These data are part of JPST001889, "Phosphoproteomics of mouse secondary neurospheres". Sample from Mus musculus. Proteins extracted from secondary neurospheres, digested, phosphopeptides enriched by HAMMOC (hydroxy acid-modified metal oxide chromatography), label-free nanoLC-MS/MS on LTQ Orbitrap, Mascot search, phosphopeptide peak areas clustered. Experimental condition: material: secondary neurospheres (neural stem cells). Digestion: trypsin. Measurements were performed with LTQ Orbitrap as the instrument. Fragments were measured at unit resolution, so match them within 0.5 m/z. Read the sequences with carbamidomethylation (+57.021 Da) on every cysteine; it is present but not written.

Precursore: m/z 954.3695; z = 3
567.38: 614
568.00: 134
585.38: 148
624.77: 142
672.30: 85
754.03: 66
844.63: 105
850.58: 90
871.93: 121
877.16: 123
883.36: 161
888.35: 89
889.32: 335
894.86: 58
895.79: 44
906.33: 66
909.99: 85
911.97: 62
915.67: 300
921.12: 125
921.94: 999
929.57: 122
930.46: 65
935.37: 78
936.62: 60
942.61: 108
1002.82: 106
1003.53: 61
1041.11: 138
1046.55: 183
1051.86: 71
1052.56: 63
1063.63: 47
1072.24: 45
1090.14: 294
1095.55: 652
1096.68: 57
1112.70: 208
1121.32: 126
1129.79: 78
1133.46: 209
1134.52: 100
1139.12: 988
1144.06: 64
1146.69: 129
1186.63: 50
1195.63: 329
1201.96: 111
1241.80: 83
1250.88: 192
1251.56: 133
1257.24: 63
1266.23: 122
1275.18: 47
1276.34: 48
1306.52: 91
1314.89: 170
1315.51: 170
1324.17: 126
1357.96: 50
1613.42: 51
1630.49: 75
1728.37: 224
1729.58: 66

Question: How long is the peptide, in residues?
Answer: 24 amino acid residues.

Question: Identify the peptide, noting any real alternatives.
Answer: TLEQLSSFS[Phospho]S[Phospho]DEEDPGSCGHDIYK
Probability: 95%

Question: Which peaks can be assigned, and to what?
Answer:
y10++ or b5-H2O: 567.38
b5: 585.38
y11++: 624.77
b6: 672.30
b8-H2O or y23-H3PO4+++: 888.35
b8-NH3: 889.32
y15++: 894.86
b8: 906.33
prec-H3PO4+++: 921.94
y16-H3PO4++: 929.57
b17-H3PO4++: 936.62
y17-H3PO4++: 1002.82
y18-H3PO4++: 1046.55
y17++: 1051.86
y19-H3PO4++: 1090.14
y18++: 1095.55
y19-H2O++: 1129.79
y10: 1133.46
y10 isotope: 1134.52
y19++: 1139.12
y20-H3PO4++: 1146.69
y20-H2O++: 1186.63
y20++: 1195.63
y22-H3PO4++: 1275.18
b22++: 1276.34
y22++: 1324.17
b23++: 1357.96
b13: 1613.42
b14-H3PO4: 1630.49
b14: 1728.37

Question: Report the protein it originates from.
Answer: Glutamine and serine-rich protein 1 (Qser1, A0A338P6K9), residues 1273 to 1296.

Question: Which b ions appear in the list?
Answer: b5, b6, b8, b13, b14, b22 and b23.